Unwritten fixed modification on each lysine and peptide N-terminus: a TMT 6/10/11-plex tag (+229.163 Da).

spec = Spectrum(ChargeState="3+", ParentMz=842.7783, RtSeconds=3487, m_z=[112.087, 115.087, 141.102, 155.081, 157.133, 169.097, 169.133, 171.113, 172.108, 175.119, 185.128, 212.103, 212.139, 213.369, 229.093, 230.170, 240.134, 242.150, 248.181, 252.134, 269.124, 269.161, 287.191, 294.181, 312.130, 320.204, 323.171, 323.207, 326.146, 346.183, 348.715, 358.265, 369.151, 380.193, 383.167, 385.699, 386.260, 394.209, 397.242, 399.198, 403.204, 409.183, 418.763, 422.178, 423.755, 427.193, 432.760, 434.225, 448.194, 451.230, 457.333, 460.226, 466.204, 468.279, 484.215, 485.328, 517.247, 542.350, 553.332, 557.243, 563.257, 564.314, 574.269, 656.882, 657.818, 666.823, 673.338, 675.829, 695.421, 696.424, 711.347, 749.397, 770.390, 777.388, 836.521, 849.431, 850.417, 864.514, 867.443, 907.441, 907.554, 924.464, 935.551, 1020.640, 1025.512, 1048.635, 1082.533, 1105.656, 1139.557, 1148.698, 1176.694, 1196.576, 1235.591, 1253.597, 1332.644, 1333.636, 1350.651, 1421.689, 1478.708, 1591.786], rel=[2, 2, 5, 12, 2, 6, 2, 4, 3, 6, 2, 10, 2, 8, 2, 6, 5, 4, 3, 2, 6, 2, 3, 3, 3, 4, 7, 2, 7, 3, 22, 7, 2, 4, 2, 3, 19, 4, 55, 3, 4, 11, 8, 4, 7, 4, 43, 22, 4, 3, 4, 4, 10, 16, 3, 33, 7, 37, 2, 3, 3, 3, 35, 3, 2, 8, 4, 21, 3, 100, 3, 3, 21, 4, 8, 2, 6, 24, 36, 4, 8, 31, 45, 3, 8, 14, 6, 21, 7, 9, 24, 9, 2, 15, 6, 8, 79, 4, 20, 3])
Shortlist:
#1 GVVGPGPAAIGAPGGGGTGPPVGGGGGGGR - 0.99
Theoretical neutral mass: 2525.3302 Da; Cleavages seen: 25 of 29; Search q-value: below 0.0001; From protein: Oxysterol binding protein (OSBP, F6Y6W9); Location: 8-37; Organism: Equus caballus; Precursor neutral mass: 2525.313 Da; Order taken from the database: P5-G6, P7-A8
Annotation:
* 175.119 = y1
* 346.183 = y4
* 403.204 = y5
* 460.226 = y6
* 517.247 = y7
* 574.269 = y8
* 673.338 = y9
* 770.390 = y10
* 385.699 = y10(2+)
* 867.443 = y11
* 434.225 = y11(2+)
* 924.464 = y12
* 1025.512 = y13
* 1082.533 = y14
* 1139.557 = y15
* 1196.576 = y16
* 1253.597 = y17
* 1350.651 = y18
* 675.829 = y18(2+)
* 1421.689 = y19
* 711.347 = y19(2+)
* 1478.708 = y20
* 1591.786 = y21
* 287.191 = b1
* 386.260 = b2
* 485.328 = b3
* 542.350 = b4
* 696.424 = b6
* 864.514 = b8
* 935.551 = b9
* 1048.635 = b10
* 1105.656 = b11
* 1176.694 = b12
* 557.243 = y8-NH3
* 850.417 = y11-NH3
* 907.441 = y12-NH3
* 1235.591 = y17-H2O
* 1332.644 = y18-H2O
* 1333.636 = y18-NH3
* 666.823 = y18-H2O(2+)
* 358.265 = a2
* 457.333 = a3
* 836.521 = a8
* 907.554 = a9
* 1020.640 = a10
* 1148.698 = a12
* 141.102 = internal-PA-CO
* 155.081 = internal-GP
* 157.133 = internal-AI-CO
* 169.097 = internal-PA
* 171.113 = internal-IG
* 185.128 = internal-AI
* 212.103 = internal-GPG
* 229.093 = internal-GGGG
* 240.134 = internal-PAA
* 242.150 = internal-AIG
* 252.134 = internal-PGP
* 269.124 = internal-PGGG
* 294.181 = internal-PPV
* 323.171 = internal-PGPA
* 326.146 = internal-PGGGG
* 394.209 = internal-PGPAA
* 427.193 = internal-PGGGGT
* 112.087 = Imm-R-NH3
* 230.170 = tag ion

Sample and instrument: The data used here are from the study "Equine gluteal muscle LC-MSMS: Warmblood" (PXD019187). Biological source: Equus caballus. Experimental condition: strain: Warmblood; material: gluteus medius muscle; mixed groups: myofibrillar myopathy and control horses in one TMT10 set; extract: RIPA buffer protein extract, tryptic peptides. The peptides come from proteins digested with trypsin. The measurements were made on Q Exactive HF.